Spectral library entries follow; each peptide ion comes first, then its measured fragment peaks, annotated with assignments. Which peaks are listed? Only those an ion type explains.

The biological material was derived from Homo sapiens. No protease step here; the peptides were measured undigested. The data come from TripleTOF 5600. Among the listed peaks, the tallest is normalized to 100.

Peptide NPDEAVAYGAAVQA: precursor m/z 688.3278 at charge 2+
m/z = 136.073 height = 45.87 label = imm. Y
m/z = 201.085 height = 98.60 label = y2-17
m/z = 456.173 height = 75.20 label = b4
m/z = 527.207 height = 41.12 label = b5
m/z = 626.281 height = 85.84 label = b6
m/z = 697.321 height = 42.37 label = b7
m/z = 860.388 height = 44.71 label = b8
m/z = 917.395 height = 86.81 label = b9
m/z = 988.437 height = 100.00 label = b10
m/z = 1059.475 height = 82.37 label = b11
Chance of being right: 99%

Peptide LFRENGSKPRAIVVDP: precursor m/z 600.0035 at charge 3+
m/z = 116.071 height = 25.66 label = y1
m/z = 213.085 height = 5.57 label = y2-18
m/z = 231.097 height = 17.92 label = y2
m/z = 233.164 height = 2.23 label = a2
m/z = 751.453 height = 4.96 label = y7-18
m/z = 787.386 height = 1.94 label = b7-17
m/z = 804.398 height = 2.89 label = b7
m/z = 932.499 height = 3.96 label = b8
m/z = 1185.635 height = 2.39 label = b10
m/z = 1228.690 height = 2.95 label = a11
m/z = 1256.693 height = 2.10 label = b11
m/z = 1369.778 height = 8.51 label = b12
m/z = 1440.849 height = 12.98 label = a13
m/z = 1468.860 height = 16.63 label = b13
m/z = 1567.898 height = 34.16 label = b14
m/z = 1665.878 height = 4.15 label = b15-17
m/z = 1682.950 height = 100.00 label = b15
Chance of being right: 99%